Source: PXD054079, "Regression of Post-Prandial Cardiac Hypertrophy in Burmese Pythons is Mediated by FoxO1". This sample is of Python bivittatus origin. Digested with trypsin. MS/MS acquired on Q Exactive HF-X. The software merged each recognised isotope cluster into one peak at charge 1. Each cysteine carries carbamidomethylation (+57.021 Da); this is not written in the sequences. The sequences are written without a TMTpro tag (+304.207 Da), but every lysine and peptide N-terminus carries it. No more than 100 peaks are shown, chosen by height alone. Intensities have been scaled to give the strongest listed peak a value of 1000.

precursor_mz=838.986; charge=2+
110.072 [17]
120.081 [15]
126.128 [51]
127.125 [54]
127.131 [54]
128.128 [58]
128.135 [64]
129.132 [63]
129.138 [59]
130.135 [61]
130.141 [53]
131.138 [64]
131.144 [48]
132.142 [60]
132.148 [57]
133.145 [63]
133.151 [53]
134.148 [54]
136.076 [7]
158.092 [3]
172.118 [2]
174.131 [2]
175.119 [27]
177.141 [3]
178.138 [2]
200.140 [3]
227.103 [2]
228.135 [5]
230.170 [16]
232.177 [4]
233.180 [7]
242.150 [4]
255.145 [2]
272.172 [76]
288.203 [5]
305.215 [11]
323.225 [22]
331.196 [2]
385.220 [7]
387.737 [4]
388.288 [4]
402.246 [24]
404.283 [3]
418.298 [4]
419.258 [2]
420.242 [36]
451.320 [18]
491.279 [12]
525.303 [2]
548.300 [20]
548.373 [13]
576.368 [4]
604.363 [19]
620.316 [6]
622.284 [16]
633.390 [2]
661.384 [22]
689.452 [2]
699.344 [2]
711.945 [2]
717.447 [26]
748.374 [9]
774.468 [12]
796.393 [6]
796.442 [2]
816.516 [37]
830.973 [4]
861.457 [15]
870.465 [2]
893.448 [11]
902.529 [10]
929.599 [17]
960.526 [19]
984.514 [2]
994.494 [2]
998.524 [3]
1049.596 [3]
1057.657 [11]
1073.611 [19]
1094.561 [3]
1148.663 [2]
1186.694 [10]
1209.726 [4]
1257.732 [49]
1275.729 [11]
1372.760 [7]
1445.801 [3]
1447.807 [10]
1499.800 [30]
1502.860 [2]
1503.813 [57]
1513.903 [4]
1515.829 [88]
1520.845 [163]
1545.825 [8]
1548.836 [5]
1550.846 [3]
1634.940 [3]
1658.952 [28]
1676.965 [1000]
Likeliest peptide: DALLVIQW[Dioxidation]NIR
ID confidence: probable, 90%
Modified residues: dioxidation on W8
Chemical formula: C70[13C]7H126N18[15N]2O21
Matched intensity: 75%
Cleavages seen: 10 of 10
Order not shown by the fragments: none
Ions assigned: 1676.965 -> p, 128.135 -> reporter, 131.138 -> reporter, 129.132 -> reporter, 133.145 -> reporter, 130.135 -> reporter, 132.142 -> reporter, 129.138 -> reporter, 128.128 -> reporter, 132.148 -> reporter, 134.148 -> reporter, 127.131 -> reporter, 127.125 -> reporter, 130.141 -> reporter, 133.151 -> reporter, 126.128 -> reporter, 1257.732 -> y10, 131.144 -> reporter, 816.516 -> b5, 420.242 -> b1, 175.119 -> y1, 717.447 -> b4, 402.246 -> y3, 960.526 -> y7, 1073.611 -> y8, 604.363 -> b3, 929.599 -> b6, 861.457 -> y6, 491.279 -> b2, 1275.729 -> b8, 305.215 -> tag ion, 1057.657 -> b7, 1186.694 -> y9, 748.374 -> y5, 385.220 -> y3-NH3, 620.316 -> y4, 288.203 -> y2, 576.368 -> a3, 158.092 -> y1-NH3, 689.452 -> a4, 1502.860 -> b10